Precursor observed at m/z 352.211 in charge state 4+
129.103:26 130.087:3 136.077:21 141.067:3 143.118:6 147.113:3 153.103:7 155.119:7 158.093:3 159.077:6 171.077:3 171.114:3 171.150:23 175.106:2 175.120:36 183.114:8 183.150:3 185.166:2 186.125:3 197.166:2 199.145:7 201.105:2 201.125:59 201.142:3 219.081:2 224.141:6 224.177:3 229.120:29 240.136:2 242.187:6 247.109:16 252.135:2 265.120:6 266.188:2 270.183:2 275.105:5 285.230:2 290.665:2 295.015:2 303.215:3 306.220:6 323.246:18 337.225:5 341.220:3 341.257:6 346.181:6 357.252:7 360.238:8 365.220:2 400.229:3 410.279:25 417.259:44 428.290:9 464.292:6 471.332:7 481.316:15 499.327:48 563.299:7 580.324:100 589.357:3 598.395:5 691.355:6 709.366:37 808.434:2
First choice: KLVSAVVEYGGKR
Confidence: very strong, 99%
Formula: C63H108N18O18; Matched intensity: 79%; Backbone bonds with an ion: 11 of 12; From protein: Vacuolar protein sorting-associated protein 45 (VPS45, Q9NRW7); Protein positions: 421-433; Organism: Homo sapiens; Measured neutral mass: 1404.815 Da; Order not fixed by the main ion series: K1-L2
Marked peaks:
129.103 26 n/a
130.087 3 n/a
136.077 21 Y immonium
141.067 3 internal-SA-H2O
143.118 6 internal-AV-CO
147.113 3 n/a
153.103 7 n/a
155.119 7 n/a
158.093 3 y1-NH3
159.077 6 internal-SA
171.077 3 n/a
171.114 3 internal-AV
171.150 23 internal-VV-CO
175.106 2 n/a
175.120 36 y1
183.114 8 n/a
183.150 3 n/a
185.166 2 n/a
186.125 3 internal-GK
197.166 2 n/a
199.145 7 internal-VV
201.105 2 n/a
201.125 59 internal-VE-CO
201.142 3 n/a
219.081 2 n/a
224.141 6 n/a
224.177 3 b2-H2O
229.120 29 internal-VE
240.136 2 n/a
242.187 6 b2
247.109 16 n/a
252.135 2 n/a
265.120 6 n/a
266.188 2 n/a
270.183 2 internal-AVV
275.105 5 n/a
285.230 2 n/a
290.665 2 y5(2+)
295.015 2 n/a
303.215 3 y2
306.220 6 n/a
323.246 18 b3-H2O
337.225 5 n/a
341.220 3 n/a
341.257 6 b3
346.181 6 y6-H2O(2+)
357.252 7 n/a
360.238 8 y3
365.220 2 n/a
400.229 3 y4-NH3
410.279 25 b4-H2O
417.259 44 y4
428.290 9 b4
464.292 6 n/a
471.332 7 a5
481.316 15 b5-H2O
499.327 48 b5
563.299 7 y5-NH3
580.324 100 y5
589.357 3 n/a
598.395 5 b6
691.355 6 y6-H2O
709.366 37 y6
808.434 2 y7

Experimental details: Organism(s): Homo sapiens. The enzyme used for digestion was trypsin. The technique used to fragment the peptides was HCD.